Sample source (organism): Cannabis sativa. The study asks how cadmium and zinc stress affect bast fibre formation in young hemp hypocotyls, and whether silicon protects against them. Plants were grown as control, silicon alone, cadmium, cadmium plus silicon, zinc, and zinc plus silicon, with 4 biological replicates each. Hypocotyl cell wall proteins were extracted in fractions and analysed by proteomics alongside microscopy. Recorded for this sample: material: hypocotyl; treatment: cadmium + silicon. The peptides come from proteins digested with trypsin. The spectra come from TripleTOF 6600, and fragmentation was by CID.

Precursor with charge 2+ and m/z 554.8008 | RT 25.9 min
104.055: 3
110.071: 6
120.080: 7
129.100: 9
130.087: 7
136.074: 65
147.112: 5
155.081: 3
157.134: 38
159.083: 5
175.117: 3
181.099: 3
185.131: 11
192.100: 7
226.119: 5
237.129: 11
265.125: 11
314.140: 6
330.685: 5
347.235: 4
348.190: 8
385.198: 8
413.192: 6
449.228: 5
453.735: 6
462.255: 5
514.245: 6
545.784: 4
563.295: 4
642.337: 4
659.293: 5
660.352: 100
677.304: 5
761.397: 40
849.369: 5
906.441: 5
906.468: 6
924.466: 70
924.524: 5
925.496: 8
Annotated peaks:
- y1 +K, 147.112
- y3 +VT, 347.235
- y4 +D, 462.255
- y5 +T, 563.295
- y6 +P, 660.352
- y6 2+, 330.685
- y7 +T, 761.397
- y8 +Y, 924.466
- b2 +AL, 185.131
- b3 +Y, 348.190
- y1-H2O, 129.100
- y1-NH3, 130.087
- y6-H2O, 642.337
- y8-H2O, 906.468
- y8-H2O 2+, 453.735
- a2, 157.134
- prec-H2O 2+, 545.784
- imm(Y), 136.074
Assignment: ALYTPTDVTK
P(correct): 99%
Modified residues: none | Precursor mass error: +5.3 ppm | Intensity explained: 76% | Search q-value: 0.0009 | Order taken from the database: A1-L2, V8-T9